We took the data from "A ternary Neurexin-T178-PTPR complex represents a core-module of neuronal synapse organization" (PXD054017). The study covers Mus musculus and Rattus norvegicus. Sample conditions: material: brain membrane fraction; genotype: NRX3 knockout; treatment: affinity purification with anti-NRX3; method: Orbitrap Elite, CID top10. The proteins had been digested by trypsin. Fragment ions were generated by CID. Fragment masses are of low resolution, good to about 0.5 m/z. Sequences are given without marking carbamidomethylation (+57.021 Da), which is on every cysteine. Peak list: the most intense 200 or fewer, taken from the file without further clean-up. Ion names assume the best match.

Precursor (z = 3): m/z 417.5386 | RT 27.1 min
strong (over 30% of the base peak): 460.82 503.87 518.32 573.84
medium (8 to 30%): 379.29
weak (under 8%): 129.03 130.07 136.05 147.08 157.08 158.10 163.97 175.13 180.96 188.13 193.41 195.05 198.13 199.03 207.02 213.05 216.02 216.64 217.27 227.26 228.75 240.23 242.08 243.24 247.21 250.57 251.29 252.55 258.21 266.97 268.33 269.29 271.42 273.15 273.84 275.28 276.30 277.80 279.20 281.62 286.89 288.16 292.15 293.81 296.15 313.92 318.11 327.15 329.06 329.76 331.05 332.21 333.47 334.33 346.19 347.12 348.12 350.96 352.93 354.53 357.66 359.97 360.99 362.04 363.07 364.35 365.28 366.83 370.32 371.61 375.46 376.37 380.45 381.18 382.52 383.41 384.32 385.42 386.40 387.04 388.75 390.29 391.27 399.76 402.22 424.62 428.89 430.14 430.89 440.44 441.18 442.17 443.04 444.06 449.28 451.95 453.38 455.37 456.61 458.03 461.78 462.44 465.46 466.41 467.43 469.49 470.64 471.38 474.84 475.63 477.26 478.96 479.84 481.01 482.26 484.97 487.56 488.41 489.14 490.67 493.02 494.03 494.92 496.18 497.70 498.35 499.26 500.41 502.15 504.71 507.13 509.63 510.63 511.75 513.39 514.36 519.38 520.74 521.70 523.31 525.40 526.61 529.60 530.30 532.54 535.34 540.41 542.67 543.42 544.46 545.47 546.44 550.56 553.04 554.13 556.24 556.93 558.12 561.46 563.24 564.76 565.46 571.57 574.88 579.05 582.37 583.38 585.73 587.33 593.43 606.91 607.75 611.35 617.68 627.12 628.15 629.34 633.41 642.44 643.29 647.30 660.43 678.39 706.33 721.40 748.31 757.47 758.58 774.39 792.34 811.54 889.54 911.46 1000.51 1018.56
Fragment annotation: y4(2+) at 273.15, y6(2+) at 379.29, y7(2+) at 460.82, y8(2+) at 518.32, y9(2+) at 582.37, y9(3+) at 388.75, b2 at 216.02, b3 at 331.05, y1-H2O at 129.03
What it could be:
  SQDYPDRLEK: 0.99
Modified residues: none
Chemical formula: C53H83N15O20
Theoretical neutral mass: 1249.5939 Da
Precursor mass error: +0.1 ppm
Matched intensity: 39%
Bonds covered: 5 of 9
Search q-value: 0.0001
Protein match: Regulating synaptic membrane exocytosis protein 1 (Rims1, Q99NE5)
Protein positions: 346-355
Taxon: Mus musculus
Measured neutral mass: 1249.594 Da
Residues whose order the peaks leave open: P5-D6, R7-K10